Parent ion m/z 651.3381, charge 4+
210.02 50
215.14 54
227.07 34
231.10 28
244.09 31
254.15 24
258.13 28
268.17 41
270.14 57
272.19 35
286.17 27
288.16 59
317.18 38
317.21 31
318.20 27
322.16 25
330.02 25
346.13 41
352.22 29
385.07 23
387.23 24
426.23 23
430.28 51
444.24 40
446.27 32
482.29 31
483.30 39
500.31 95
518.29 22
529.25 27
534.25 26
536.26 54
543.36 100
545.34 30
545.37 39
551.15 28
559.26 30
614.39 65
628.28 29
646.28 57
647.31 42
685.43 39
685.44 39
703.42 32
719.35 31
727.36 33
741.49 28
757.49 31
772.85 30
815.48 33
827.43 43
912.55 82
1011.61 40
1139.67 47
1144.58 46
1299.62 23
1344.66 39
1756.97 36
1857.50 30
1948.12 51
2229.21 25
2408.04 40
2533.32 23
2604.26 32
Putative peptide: LATLTPGFTGADIANAC[Carbamidomethyl]NEAALIAAR 60%; else other 40%
Assigned peaks:
- 244.09: int GAD
- 268.17: b3-18
- 272.19: y5(2+)
- 430.28: y4
- 482.29: b5-18
- 500.31: b5
- 536.26: y10-17(2+)
- 543.36: y5
- 614.39: y6
- 685.43: y7
- 1344.66: y13

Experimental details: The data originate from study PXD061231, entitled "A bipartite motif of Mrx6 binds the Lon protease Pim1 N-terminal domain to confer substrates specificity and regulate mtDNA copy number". The sample is from Saccharomyces cerevisiae. Conditions of this sample: material: mitochondria. Digestion enzyme: trypsin. Mass spectrometer used: impact II. Fragment m/z values are singly charged equivalents where a charge could be assigned, and as recorded otherwise.